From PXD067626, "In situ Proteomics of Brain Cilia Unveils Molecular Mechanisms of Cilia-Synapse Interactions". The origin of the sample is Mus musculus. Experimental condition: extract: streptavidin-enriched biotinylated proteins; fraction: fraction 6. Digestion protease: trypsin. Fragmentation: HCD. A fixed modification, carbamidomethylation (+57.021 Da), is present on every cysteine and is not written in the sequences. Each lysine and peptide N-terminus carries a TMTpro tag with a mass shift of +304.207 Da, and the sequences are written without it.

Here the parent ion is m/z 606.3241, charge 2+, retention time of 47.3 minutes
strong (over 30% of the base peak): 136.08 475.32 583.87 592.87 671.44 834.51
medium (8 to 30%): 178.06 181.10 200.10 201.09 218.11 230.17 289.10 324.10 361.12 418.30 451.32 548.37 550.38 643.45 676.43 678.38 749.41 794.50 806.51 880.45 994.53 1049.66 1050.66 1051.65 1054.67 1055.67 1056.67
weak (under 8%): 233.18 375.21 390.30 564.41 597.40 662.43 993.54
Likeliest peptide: LGPVYCQA (confidence 0.98)
Mods: only the fixed ones | Monoisotopic mass: 1210.6341 Da | Intensity explained: 52% | Cleavages seen: 5 of 7 | Protein match: Glucocorticoid receptor (Nr3c1, P06537) | Position in protein: 314-321 | Neutral mass: 1210.634 Da | Peptide ends: one end was not made by the enzyme | Residues whose order the peaks leave open: P3-V4, Q7-A8
Peaks accounted for:
136.08	imm(Y)
200.10	y2-H2O
201.09	y2-NH3
218.11	y2
289.10	int CQ
324.10	int YC
361.12	y3-NH3
390.30	a1
418.30	b1
475.32	b2
643.45	a4
671.44	b4
806.51	a5
834.51	b5
994.53	b6